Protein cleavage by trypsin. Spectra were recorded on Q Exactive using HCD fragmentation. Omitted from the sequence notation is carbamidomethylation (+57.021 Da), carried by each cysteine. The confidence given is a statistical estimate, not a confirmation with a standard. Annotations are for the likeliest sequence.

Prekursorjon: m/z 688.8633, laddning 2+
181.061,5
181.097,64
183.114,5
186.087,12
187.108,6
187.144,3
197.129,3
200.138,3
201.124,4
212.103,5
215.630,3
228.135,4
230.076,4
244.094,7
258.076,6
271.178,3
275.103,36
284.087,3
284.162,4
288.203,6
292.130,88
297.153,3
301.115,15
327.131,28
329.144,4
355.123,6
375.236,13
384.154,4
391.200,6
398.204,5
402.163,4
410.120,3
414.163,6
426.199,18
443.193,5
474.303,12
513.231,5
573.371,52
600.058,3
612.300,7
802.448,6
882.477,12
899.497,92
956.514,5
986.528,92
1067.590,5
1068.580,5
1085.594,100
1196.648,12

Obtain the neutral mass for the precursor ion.
The value is 1375.712 Da, the product of (m/z − 1.00728) and 2.

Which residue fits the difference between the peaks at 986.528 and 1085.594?
The gap comes to 99.066. The residue that fits is valine (V), residue mass 99.068.

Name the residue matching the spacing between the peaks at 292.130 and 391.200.
Gap of 99.070 observed, consistent with residue mass 99.068 for valine (V).

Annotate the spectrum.
183.114 [internal SI-18] | 187.108 [internal VS] | 200.138 [internal QV-28] | 201.124 [internal SI] | 212.103 [internal PN] | 228.135 [internal QV] | 230.076 [internal ND] | 271.178 [y2-17] | 275.103 [b2-17] | 284.162 [internal VSP] | 288.203 [y2] | 292.130 [b2] | 327.131 [internal PND] | 329.144 [internal NDV] | 375.236 [y3] | 391.200 [b3] | 398.204 [internal VSPN] | 414.163 [internal SPND] | 426.199 [internal PNDV] | 474.303 [y4] | 573.371 [y5] | 612.300 [internal PNDVVS] | 802.448 [y7] | 882.477 [y8-17] | 899.497 [y8] | 986.528 [y9] | 1067.590 [y10-18] | 1068.580 [y10-17] | 1085.594 [y10] | 1196.648 [y11-17]

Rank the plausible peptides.
1. YQVSPNDVVSIR	secure, 99%

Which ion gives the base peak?
m/z 1085.594 represents y10, namely the last 10 residues (VSPNDVVSIR), charge 1+.